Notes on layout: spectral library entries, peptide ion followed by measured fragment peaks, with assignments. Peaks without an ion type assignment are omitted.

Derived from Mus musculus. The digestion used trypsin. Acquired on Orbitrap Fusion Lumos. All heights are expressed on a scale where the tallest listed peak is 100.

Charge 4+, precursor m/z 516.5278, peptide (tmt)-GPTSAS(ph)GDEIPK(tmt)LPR
102.055 6 imm E, 175.119 7 y1+
230.170 25 intact tag, 255.145 5 y2-NH3+
272.171 8 y2+, 280.526 7 y5+++
287.191 41 b1+, 371.760 4 y4++
420.286 100 y5++, 455.318 4 internal PK(tmt)
457.297 9 a3+, 467.281 18 b3-H2O+
476.828 24 y6++, 485.291 31 b3+
532.344 8 y7-H2O++, 541.349 39 y7++
544.329 10 a4+, 554.313 20 b4-H2O+
568.401 6 internal IPK(tmt), 572.323 36 b4+
598.863 17 y8++, 615.365 5 a5+
627.374 24 y9++, 643.361 7 b5+
661.884 34 y10-H3PO4++, 697.403 32 y11-H3PO4++
740.919 22 y12-H3PO4++, 822.538 4 y5-NH3+
839.565 16 y5+, 1013.472 12 b9-H3PO4+
How sure: firm